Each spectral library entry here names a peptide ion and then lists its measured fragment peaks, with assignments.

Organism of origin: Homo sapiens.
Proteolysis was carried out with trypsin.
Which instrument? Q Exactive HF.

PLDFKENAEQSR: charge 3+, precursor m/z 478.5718
101.071;11 [imm. Q] / 102.055;18 [imm. E] / 120.081;89 [imm. F] / 129.102;100 / 130.086;22 / 136.075;57 / 141.065;7 / 143.118;11 /
147.113;39 / 157.133;16 / 158.092;10 [y1-NH3] / 159.076;11 / 159.113;14 / 171.112;8 / 173.092;17 / 173.128;12 /
175.119;44 [y1] / 183.112;6 / 183.149;26 [a2] / 185.128;11 / 185.165;13 / 187.072;11 / 187.107;7 / 187.144;10 /
197.128;15 / 199.180;12 / 201.086;8 / 201.123;23 / 207.112;16 / 211.144;9 [b2] / 215.139;10 / 221.128;7 /
229.117;20 / 235.107;8 / 260.196;10 / 283.143;11 / 294.181;13 / 300.155;14 / 310.176;9 / 311.135;7 /
326.170;6 [b3] / 338.182;7 / 390.206;9 [y3] / 442.275;6 / 444.293;10 / 481.237;11 [y8(2+)] / 519.251;13 [y4] / 543.324;16 /
550.263;8 / 554.772;7 [y9(2+)] / 558.339;16 / 567.285;16 / 590.286;11 [y5] / 612.286;6 [y10(2+)] / 645.283;6 / 656.407;7 /
657.408;12 / 704.333;19 [y6] / 720.388;8 / 726.387;8 / 727.435;24 / 730.427;8 / 755.403;16 / 833.373;24 [y7]
Reliability: 0.99